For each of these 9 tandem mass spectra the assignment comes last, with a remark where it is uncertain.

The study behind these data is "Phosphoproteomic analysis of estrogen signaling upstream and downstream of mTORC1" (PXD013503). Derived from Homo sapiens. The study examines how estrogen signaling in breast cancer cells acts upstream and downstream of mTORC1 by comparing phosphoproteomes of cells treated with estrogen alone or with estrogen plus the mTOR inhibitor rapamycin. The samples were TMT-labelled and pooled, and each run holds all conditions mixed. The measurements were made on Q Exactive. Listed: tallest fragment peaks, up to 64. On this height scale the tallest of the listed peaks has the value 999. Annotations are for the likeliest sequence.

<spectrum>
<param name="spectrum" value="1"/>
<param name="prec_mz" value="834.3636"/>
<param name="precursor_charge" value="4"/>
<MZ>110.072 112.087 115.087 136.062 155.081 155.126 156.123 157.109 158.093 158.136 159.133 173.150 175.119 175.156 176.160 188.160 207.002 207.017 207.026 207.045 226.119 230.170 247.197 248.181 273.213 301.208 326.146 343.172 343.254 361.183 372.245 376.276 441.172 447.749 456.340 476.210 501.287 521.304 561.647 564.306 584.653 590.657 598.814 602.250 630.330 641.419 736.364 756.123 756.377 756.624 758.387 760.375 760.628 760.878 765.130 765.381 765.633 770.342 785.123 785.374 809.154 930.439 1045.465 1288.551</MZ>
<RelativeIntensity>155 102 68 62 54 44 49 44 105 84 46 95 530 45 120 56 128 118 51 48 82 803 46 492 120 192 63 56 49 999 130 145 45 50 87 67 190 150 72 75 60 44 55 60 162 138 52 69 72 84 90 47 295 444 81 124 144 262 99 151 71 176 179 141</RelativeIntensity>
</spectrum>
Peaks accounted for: y3 = 361.18, tag ion = 230.17, y1 = 175.12, y8-H3PO4 = 770.34, b1 = 301.21, b3 = 501.29, b8 = 1045.47, b7 = 930.44, b4 = 630.33, b10 = 1288.55, b2 = 372.25, a1 = 273.21, y1-NH3 = 158.09, Imm-R-NH3 = 112.09, b5 = 758.39, internal PAG = 226.12, y9-H3PO4++ = 564.31, y4 = 476.21, y6-H3PO4 = 602.25, y3-H2O = 343.17, y1-H2O = 157.11
Candidate sequences:
* [+229.1629]-AAEEQGDDQDS[+79.9663]EK[+229.1629]S[+79.9663]K[+229.1629]PAGS[+79.9663]DGER with an M+1 precursor: confident, 99%

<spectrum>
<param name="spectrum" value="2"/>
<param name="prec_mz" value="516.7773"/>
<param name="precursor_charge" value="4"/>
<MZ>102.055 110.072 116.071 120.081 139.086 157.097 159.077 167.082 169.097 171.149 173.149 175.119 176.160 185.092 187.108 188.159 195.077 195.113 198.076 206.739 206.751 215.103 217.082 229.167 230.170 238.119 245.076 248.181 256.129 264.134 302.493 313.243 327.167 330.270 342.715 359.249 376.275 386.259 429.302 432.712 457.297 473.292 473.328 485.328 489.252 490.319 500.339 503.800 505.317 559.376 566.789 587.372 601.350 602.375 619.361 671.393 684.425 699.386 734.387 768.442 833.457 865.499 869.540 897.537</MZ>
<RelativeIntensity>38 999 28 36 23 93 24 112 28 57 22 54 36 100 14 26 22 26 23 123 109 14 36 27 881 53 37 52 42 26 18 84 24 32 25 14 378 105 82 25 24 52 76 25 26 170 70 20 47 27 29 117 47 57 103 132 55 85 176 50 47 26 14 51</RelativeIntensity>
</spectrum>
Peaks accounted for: Imm-H = 110.07, tag ion = 230.17, y1 = 376.28, y4 = 734.39, y2 = 490.32, y3 = 619.36, y2-NH3 = 473.29, b6-H3PO4 = 897.54, y3-H2O = 601.35, y5 = 833.46, Imm-E = 102.06, internal DE = 245.08, internal SE = 217.08, b7++ = 566.79, b6-H2O++ = 489.25, b5-H2O++ = 432.71, internal VD = 215.10, y1-NH3 = 359.25, internal VD-CO = 187.11
Candidate sequences:
* [+229.1629]-RLSES[+79.9663]LHVVDENK[+229.1629]: likely, 70%
* [+229.1629]-RLS[+79.9663]ESLHVVDENK[+229.1629]: unlikely, 25%

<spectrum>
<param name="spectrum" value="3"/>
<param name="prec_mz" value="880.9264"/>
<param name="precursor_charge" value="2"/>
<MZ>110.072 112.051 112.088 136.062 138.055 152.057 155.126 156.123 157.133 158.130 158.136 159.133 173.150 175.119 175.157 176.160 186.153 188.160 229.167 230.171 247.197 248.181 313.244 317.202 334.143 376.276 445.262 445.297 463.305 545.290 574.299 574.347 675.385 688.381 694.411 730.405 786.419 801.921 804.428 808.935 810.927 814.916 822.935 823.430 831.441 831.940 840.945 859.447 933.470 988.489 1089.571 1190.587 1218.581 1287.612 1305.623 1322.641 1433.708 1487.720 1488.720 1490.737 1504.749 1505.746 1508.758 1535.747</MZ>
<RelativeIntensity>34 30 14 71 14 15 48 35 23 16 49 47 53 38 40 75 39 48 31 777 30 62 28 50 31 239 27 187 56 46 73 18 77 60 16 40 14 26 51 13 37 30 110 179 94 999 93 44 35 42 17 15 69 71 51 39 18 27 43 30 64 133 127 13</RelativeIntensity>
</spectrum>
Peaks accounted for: prec-H3PO4++ = 831.94, tag ion = 230.17, y1 = 376.28, y2-H3PO4 = 445.30, a5 = 831.44, y4-H3PO4 = 675.39, b3 = 574.30, b9-H3PO4 = 1287.61, b8 = 1218.58, y5-H3PO4 = 804.43, b1 = 317.20, b5 = 859.45, b6 = 988.49, b4 = 730.41, y6-H3PO4 = 933.47, b2 = 445.26, y3-H3PO4 = 574.35, a8 = 1190.59, Imm-R-NH3 = 112.09
Candidate sequences:
* [+229.1629]-SQEREETES[+79.9663]K[+229.1629]: probable, 95%
* [+229.1629]-SQEREET[+79.9663]ESK[+229.1629]: unlikely, 5%

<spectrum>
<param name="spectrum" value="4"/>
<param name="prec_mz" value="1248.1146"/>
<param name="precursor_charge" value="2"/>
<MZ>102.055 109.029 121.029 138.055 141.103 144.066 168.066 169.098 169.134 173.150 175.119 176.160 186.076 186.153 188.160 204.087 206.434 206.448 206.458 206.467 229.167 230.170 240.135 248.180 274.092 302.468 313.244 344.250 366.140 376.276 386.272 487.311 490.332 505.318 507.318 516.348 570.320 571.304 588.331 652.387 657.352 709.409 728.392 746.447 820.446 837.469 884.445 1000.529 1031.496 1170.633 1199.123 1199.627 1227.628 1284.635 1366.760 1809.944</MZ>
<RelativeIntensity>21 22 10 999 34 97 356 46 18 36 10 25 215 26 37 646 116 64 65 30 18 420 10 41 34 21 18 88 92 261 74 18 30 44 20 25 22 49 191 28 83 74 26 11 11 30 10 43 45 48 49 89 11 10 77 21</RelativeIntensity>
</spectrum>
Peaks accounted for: tag ion = 230.17, y1 = 376.28, b3 = 588.33, prec-H3PO4++ iso1 = 1199.63, b4-H3PO4 = 657.35, y10 = 1366.76, b1 = 386.27, y4 = 709.41, prec-H3PO4++ = 1199.12, b3-NH3 = 571.30, y8 = 1170.63, b8-H3PO4 = 1031.50, y2 = 505.32, y6 = 1000.53, y5 = 837.47, y3 = 652.39, b5-H3PO4 = 728.39, b3-H2O = 570.32, Imm-E = 102.06, y2-H2O = 487.31, y5-NH3 = 820.45, b10-H3PO4 = 1227.63, b11-H3PO4 = 1284.64
Candidate sequences:
* [+229.1629]-RSDS[+79.9663]ASSEPVGIYQGFEK[+229.1629]: possible, 40%
* [+229.1629]-RSDSASS[+79.9663]EPVGIYQGFEK[+229.1629]: unlikely, 30%
* [+229.1629]-RSDSAS[+79.9663]SEPVGIYQGFEK[+229.1629]: unlikely, 25%

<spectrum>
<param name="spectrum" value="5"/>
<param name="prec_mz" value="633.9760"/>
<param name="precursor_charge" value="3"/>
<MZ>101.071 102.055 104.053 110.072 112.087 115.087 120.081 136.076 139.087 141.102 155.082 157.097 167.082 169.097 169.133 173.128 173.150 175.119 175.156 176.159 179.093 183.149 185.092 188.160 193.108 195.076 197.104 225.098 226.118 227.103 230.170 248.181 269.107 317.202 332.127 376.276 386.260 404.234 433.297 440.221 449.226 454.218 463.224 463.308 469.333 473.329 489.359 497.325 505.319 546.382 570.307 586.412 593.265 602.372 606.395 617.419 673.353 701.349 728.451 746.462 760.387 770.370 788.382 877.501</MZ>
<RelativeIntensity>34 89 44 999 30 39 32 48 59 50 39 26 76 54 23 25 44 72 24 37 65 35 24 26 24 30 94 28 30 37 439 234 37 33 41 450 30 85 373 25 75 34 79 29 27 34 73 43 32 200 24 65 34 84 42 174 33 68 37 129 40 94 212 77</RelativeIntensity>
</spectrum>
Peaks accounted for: Imm-H = 110.07, y1 = 376.28, tag ion = 230.17, y2 = 433.30, b6-H3PO4 = 788.38, y3 = 546.38, y4 = 617.42, y5 = 746.46, internal SH-CO = 197.10, Imm-E = 102.06, b2 = 404.23, b7-H3PO4++ = 463.22, y6 = 877.50, internal SP-H2O = 167.08, b5-H3PO4 = 701.35, Imm-M = 104.05, internal MEA = 332.13, y5-H2O = 728.45, internal HM = 269.11, b9-H3PO4++ = 593.27, b1 = 317.20, internal SH = 225.10, internal SP-CO = 157.10, internal SP = 185.09, b4-H3PO4 = 570.31
Candidate sequences:
* [+229.1629]-SSPS[+79.9663]MSHMEALGK[+229.1629]: possible, 60%
* [+229.1629]-SSPSMS[+79.9663]HMEALGK[+229.1629]: unlikely, 25%
* [+229.1629]-SS[+79.9663]PSMSHMEALGK[+229.1629]: unlikely, 10%

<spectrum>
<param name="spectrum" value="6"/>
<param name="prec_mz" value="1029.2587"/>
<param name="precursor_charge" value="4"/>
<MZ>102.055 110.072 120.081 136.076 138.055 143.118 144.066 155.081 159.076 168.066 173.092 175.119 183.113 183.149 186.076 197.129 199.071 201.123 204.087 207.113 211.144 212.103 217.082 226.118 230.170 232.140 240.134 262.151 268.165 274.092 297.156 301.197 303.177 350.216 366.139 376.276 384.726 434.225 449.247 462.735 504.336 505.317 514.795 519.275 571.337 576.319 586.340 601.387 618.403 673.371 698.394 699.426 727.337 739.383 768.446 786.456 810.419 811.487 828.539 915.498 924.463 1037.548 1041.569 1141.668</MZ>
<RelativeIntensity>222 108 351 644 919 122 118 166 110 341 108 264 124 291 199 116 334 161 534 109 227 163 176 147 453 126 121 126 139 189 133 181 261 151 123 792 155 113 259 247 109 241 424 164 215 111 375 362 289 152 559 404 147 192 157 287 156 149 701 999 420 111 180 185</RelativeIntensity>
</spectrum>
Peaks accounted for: none
Candidate sequences: no reliable match

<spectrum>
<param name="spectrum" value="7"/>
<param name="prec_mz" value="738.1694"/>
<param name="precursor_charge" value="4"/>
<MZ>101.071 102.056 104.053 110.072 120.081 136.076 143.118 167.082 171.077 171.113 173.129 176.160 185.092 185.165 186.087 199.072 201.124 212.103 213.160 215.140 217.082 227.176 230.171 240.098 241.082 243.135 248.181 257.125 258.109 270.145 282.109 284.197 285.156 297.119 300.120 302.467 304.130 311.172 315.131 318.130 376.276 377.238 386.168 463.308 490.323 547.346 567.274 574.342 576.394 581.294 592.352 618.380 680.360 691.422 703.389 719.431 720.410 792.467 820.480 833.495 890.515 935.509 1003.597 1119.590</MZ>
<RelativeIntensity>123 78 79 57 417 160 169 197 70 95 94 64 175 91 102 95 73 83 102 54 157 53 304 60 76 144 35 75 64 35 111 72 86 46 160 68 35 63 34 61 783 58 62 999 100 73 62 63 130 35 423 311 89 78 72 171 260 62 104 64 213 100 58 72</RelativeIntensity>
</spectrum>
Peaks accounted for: y2 = 463.31, y1 = 376.28, y3 = 592.35, Imm-F = 120.08, b4 = 618.38, tag ion = 230.17, y4 = 720.41, y6 = 890.52, b5 = 719.43, internal LG-CO = 143.12, internal TTD-H2O = 300.12, internal TD = 217.08, internal LE = 243.14, Imm-Q = 101.07, b6 = 820.48, internal VL = 213.16, internal AN = 186.09, b7 = 935.51, b2 = 490.32, internal LG = 171.11, internal TD-H2O = 199.07, internal TV-CO = 173.13, internal VL-CO = 185.17, internal NAV = 285.16, Imm-E = 102.06, internal ANA = 257.13, internal TV = 201.12, b3 = 547.35, y4-NH3 = 703.39, b9-H2O = 1119.59, internal AVL = 284.20, internal QE = 258.11, y5 = 833.50, y3-H2O = 574.34, internal EANA = 386.17, internal TTD = 318.13, internal QE-H2O = 240.10, y7 = 1003.60, b1 = 377.24, internal LE-CO = 215.14, internal LL = 227.18, internal EAN-H2O = 297.12, internal EAN = 315.13
Candidate sequences:
* [+229.1629]-FLGATTDTTVLEANAVLLGIQESK[+229.1629]: confident, 99%

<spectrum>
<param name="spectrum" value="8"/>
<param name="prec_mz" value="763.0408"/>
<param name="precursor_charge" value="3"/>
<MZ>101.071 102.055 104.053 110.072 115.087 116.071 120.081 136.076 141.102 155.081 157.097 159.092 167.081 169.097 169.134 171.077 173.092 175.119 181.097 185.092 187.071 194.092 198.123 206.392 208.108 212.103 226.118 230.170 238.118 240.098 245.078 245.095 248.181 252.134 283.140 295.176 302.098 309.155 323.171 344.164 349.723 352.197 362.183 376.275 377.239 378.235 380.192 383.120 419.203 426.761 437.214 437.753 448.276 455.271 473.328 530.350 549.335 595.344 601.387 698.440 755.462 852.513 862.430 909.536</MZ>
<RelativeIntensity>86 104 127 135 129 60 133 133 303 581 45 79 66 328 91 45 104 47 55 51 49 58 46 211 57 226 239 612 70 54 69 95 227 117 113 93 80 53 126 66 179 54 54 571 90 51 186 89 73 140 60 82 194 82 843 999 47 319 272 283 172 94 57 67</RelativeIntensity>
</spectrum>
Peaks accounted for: y3 = 530.35, y2 = 473.33, tag ion = 230.17, internal GP = 155.08, y1 = 376.28, internal PA = 169.10, b3 = 595.34, internal PA-CO = 141.10, y5 = 698.44, y4 = 601.39, internal GPA = 226.12, internal GPG = 212.10, b2 = 448.28, internal PGPAG = 380.19, y5++ = 349.72, y6 = 755.46, y7++ = 426.76, Imm-F = 120.08, internal PGPA = 323.17, internal PGP = 252.13, internal GPAG = 283.14, Imm-E = 102.06, y7 = 852.51, b1 = 377.24, y8++ = 455.27, internal DEG = 302.10, internal ED = 245.08, y8 = 909.54, internal GPGP = 309.16, y6++ = 378.24, internal EG = 187.07, internal GV = 157.10
Candidate sequences:
* [+229.1629]-FAFS[+79.9663]SEDEGVGPGPAGPK[+229.1629]: possible, 60%
* [+229.1629]-FAFSS[+79.9663]EDEGVGPGPAGPK[+229.1629]: possible, 40%

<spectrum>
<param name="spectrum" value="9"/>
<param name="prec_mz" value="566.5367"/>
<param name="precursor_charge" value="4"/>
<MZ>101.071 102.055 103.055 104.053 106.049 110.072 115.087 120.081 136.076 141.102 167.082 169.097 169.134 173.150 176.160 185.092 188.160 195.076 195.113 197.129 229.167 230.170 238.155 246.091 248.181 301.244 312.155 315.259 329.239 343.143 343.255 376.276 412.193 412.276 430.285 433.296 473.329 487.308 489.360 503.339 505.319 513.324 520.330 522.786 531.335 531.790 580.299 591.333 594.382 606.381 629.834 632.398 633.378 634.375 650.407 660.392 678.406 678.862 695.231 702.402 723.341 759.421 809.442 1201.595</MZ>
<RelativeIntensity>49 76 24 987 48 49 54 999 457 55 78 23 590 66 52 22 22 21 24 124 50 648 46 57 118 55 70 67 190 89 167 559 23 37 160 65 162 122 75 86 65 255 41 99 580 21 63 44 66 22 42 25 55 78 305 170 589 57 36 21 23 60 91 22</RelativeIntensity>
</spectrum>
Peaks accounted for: Imm-F = 120.08, Imm-M = 104.05, tag ion = 230.17, internal PV-CO = 169.13, b4 = 678.41, b3 = 531.34, y1 = 376.28, a4 = 650.41, b3-H2O = 513.32, b4-H2O = 660.39, b1 = 343.26, b2 = 430.29, internal PV = 197.13, y2-H2O = 487.31, y7-H3PO4++ = 522.79, b5 = 809.44, a3 = 503.34, y3 iso1 = 634.38, Imm-E = 102.06, internal PVD = 312.16, a1 = 315.26, y2 = 505.32, y8-H3PO4++ = 580.30, y5-H3PO4 = 759.42, y3 = 633.38, Imm-Q = 101.07, y9-H3PO4++ = 629.83, b2-H2O = 412.28, y4-H3PO4 = 702.40
Candidate sequences:
* [+229.1629]-LSTFMPVDERGS[+79.9663]QEK[+229.1629] with an M+1 precursor: confident, 99%